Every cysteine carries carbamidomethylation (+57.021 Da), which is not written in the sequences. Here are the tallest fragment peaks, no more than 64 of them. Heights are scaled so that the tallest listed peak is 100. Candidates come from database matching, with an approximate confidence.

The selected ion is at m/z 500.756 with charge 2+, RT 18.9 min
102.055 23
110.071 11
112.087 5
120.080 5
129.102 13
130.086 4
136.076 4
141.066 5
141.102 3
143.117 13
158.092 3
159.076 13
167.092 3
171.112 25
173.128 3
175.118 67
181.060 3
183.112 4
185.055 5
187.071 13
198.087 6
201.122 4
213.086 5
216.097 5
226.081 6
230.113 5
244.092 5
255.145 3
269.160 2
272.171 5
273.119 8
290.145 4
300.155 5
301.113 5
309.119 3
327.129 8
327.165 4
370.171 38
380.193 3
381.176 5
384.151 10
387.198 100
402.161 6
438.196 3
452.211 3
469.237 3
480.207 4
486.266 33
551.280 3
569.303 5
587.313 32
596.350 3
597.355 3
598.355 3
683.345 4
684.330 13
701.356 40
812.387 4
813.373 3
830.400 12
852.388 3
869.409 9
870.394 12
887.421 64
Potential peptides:
* LGENTVPDR (secure)
Calculated mass: 999.4985 Da
Matched intensity: 82%
Bond coverage: 8 of 8
Organism: Homo sapiens
Observed mass: 999.497 Da
Stretches of unproven order: none
Assigned peaks:
- Imm-E, 102.055
- Imm-R-NH3, 112.087
- a2, 143.117
- y1-NH3, 158.092
- internal-GE-CO, 159.076
- b2, 171.112
- internal-TV-CO, 173.128
- y1, 175.118
- internal-TV-H2O, 183.112
- internal-GE, 187.071
- internal-NT-H2O, 198.087
- internal-TV, 201.122
- internal-PD, 213.086
- internal-NT, 216.097
- internal-EN-H2O, 226.081
- internal-EN, 244.092
- y2-NH3, 273.119
- y2, 290.145
- b3, 300.155
- internal-GEN, 301.113
- y3-NH3, 370.171
- y3, 387.198
- internal-GENT, 402.161
- y4-NH3, 469.237
- y4, 486.266
- y5-H2O, 569.303
- y5, 587.313
- y6-H2O, 683.345
- y6-NH3, 684.330
- y6, 701.356
- y7-H2O, 812.387
- y7-NH3, 813.373
- y7, 830.400
- y8-H2O, 869.409
- y8-NH3, 870.394
- y8, 887.421

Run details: Material from Homo sapiens was analysed. Sample details: clinical group: histologically normal; time: adult; material: lung; extract: SDS-PAGE gel protein fractionation; method: gel fractionation, LTQ Orbitrap Velos; fraction: 24. For these spectra the fragmentation method was HCD.